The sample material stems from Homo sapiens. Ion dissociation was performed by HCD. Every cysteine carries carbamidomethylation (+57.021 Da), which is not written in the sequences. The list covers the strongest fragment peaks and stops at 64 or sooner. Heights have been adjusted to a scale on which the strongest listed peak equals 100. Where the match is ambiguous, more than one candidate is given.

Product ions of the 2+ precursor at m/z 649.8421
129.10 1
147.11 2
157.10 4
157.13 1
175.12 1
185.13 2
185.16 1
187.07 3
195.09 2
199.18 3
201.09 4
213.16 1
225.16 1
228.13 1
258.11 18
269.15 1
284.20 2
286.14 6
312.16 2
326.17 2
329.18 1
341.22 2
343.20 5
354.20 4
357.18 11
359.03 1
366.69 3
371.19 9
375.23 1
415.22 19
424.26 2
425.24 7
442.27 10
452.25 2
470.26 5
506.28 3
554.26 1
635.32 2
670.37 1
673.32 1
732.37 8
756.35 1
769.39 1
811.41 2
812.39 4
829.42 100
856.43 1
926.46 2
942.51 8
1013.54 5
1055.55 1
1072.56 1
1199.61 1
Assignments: [(829.42, "y7"), (415.22, "y7++"), (258.11, "int GEA"), (357.18, "b4"), (442.27, "a5"), (371.19, "int GEAL"), (942.51, "y8"), (732.37, "y6"), (286.14, "b3"), (1013.54, "y9"), (470.26, "b5"), (157.10, "b2"), (201.09, "int EA"), (812.39, "y7-NH3"), (506.28, "y4"), (187.07, "int GE"), (366.69, "y6++"), (452.25, "b5-H2O"), (185.13, "int AL"), (811.41, "y7-H2O"), (635.32, "y5"), (1199.61, "y11"), (329.18, "a4"), (129.10, "a2"), (175.12, "y1"), (157.13, "int AL-CO"), (554.26, "int PPEMV")]
Plausible peptides:
1. VGEALPPEMVTR: 99%
PTMs: none
Formula: C56H95N15O18S
Calculated mass: 1297.6700 Da
Precursor error: -0.3 ppm
Bond coverage: 9 of 11
Source protein: MTOR-associated protein MEAK7 (MEAK7, Q6P9B6)
Position in protein: 54-65
Precursor neutral mass: 1297.670 Da
Order not fixed by the main ion series: M9-T11